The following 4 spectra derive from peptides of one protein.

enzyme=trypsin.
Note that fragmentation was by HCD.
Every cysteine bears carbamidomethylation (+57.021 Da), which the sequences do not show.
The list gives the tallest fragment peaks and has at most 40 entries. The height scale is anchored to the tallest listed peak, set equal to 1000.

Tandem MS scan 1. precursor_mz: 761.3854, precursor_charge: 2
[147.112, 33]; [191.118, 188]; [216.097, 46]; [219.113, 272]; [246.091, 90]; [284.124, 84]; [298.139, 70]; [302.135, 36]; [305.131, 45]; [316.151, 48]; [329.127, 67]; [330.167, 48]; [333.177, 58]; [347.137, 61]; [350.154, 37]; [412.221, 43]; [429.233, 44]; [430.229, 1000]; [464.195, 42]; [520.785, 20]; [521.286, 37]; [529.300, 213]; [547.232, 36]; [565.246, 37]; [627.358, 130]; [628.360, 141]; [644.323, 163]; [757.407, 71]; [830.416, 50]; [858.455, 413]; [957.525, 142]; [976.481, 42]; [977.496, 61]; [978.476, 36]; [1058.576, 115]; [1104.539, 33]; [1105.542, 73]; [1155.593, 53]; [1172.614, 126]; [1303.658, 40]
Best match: FAMNTVTLDVPGEK
Confidence: 99%
Also possible: nothing close
Explained peaks:
- 147.112: y1
- 191.118: a2
- 216.097: internal NT
- 219.113: b2
- 246.091: internal MN
- 284.124: internal PGE
- 316.151: y3-NH3
- 329.127: internal MNT-H2O
- 330.167: internal TLD
- 333.177: y3
- 347.137: internal MNT
- 350.154: b3
- 412.221: y4-H2O
- 429.233: internal VTLD
- 430.229: y4
- 464.195: b4
- 520.785: y10-H2O++
- 529.300: y5
- 547.232: b5-H2O
- 565.246: b5
- 644.323: y6
- 757.407: y7
- 858.455: y8
- 957.525: y9
- 1058.576: y10
- 1155.593: y11-NH3
- 1172.614: y11
- 1303.658: y12

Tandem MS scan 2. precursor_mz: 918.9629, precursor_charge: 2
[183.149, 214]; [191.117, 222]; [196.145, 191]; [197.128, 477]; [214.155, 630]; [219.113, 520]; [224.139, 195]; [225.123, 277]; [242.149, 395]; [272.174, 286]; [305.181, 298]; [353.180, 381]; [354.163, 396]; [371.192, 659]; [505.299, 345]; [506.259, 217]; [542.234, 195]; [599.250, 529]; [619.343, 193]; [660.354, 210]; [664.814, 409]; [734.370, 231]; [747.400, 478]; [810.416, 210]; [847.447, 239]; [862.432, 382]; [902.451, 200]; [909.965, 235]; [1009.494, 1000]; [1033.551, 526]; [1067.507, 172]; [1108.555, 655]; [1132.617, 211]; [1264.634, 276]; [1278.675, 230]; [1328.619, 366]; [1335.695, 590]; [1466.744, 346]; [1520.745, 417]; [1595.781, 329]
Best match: QLEMGGLVFDNQSLSAK
Confidence: 99%
Also possible: nothing close
Explained peaks:
- 214.155: a2
- 224.139: b2-H2O
- 225.123: b2-NH3
- 242.149: b2
- 305.181: y3
- 353.180: b3-H2O
- 354.163: b3-NH3
- 371.192: b3
- 505.299: y5
- 542.234: b5-NH3
- 599.250: b6-NH3
- 747.400: y7
- 810.416: b8-H2O
- 862.432: y8
- 909.965: precursor-H2O++
- 1009.494: y9
- 1108.555: y10
- 1278.675: y12
- 1335.695: y13
- 1466.744: y14
- 1595.781: y15

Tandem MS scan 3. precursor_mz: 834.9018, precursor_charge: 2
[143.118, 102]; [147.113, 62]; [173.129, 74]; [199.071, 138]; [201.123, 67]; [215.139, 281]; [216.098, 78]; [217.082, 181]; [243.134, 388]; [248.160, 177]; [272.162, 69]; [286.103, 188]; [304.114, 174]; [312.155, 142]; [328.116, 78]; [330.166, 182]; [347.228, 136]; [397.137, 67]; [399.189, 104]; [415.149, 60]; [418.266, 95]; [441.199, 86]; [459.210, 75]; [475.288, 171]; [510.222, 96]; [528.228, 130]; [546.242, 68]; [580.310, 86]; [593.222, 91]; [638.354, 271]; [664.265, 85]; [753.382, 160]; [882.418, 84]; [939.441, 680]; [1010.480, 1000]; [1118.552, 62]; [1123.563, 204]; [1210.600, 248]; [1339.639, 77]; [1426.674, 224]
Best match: LESESIAGEDYGAVTK
Confidence: 99%
Also possible: nothing close
Explained peaks:
- 147.113: y1
- 173.129: internal SI-CO
- 199.071: internal ES-H2O
- 201.123: internal SI
- 215.139: a2
- 217.082: internal ES
- 243.134: b2
- 248.160: y2
- 272.162: internal SIA
- 286.103: internal SES-H2O
- 304.114: internal SES
- 312.155: b3-H2O
- 330.166: b3
- 347.228: y3
- 418.266: y4
- 441.199: b4-H2O
- 459.210: b4
- 475.288: y5
- 528.228: b5-H2O
- 546.242: b5
- 638.354: y6
- 753.382: y7
- 882.418: y8
- 939.441: y9
- 1010.480: y10
- 1123.563: y11
- 1210.600: y12
- 1339.639: y13
- 1426.674: y14

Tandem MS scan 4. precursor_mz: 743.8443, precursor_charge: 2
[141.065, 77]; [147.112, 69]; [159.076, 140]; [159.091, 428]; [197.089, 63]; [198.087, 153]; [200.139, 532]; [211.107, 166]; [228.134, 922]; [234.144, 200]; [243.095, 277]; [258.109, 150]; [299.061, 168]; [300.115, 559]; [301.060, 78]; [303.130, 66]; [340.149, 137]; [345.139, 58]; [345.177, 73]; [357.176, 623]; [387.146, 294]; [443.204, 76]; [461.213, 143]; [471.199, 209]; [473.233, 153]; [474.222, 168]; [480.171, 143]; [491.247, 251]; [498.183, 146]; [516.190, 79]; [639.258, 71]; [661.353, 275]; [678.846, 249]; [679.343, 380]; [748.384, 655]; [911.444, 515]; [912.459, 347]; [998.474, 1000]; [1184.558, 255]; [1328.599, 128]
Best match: GTGSWSYSGIQESK
Confidence: 99%
Also possible: nothing close
Explained peaks:
- 141.065: b2-H2O
- 147.112: y1
- 159.076: b2
- 159.091: Imm-W
- 198.087: b3-H2O
- 234.144: y2
- 258.109: internal QE
- 303.130: b4
- 345.139: internal QES
- 345.177: y3-H2O
- 471.199: b5-H2O
- 473.233: y4-H2O
- 474.222: y4-NH3
- 491.247: y4
- 661.353: y6
- 748.384: y7
- 911.444: y8
- 998.474: y9
- 1184.558: y10
- 1328.599: y12

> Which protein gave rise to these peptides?
Uncharacterized protein (Bd0498, Q6MQH0, Bdellovibrio bacteriovorus).

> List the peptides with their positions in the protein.
QLEMGGLVFDNQSLSAK (81-97), GTGSWSYSGIQESK (134-147), LESESIAGEDYGAVTK (268-283), FAMNTVTLDVPGEK (372-385).

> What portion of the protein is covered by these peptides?
Sequence coverage: 61/614 residues, 10%.